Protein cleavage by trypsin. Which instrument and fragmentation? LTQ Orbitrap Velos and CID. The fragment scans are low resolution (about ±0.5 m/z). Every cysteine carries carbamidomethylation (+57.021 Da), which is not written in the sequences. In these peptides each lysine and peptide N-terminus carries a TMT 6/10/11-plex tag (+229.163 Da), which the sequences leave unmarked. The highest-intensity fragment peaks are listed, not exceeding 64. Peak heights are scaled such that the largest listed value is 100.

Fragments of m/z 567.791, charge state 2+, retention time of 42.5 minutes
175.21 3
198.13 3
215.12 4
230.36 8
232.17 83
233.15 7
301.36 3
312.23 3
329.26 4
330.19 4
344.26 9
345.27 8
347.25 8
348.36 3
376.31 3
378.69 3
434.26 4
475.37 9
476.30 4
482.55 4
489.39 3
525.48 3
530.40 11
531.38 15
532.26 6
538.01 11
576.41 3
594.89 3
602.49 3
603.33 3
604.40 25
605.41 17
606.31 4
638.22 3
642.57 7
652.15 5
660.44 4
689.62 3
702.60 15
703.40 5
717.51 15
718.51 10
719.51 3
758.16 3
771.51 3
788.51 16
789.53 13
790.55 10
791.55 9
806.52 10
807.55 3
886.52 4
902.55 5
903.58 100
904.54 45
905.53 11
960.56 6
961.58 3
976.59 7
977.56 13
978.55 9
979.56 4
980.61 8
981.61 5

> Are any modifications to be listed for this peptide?
No modifications to list.

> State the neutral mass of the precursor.
From (m/z − 1.00728) × 2 we get 1133.567 Da.

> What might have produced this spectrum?
DMELANGR
Confidence: firm

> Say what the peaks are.
175.21 (y1), 232.17 (y2), 329.26 (y3-NH3), 345.27 (b1), 530.40 (y5), 605.41 (b3), 606.31 (b3 isotope), 718.51 (b4), 719.51 (b4 isotope), 771.51 (b5-H2O), 789.53 (b5), 790.55 (y7), 886.52 (b6-NH3), 903.58 (b6), 904.54 (b6 isotope), 960.56 (b7), 961.58 (b7 isotope)

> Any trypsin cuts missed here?
No.

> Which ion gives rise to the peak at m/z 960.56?
That peak, m/z 960.56, is b7: the first 7 residues (DMELANG), charge 1+.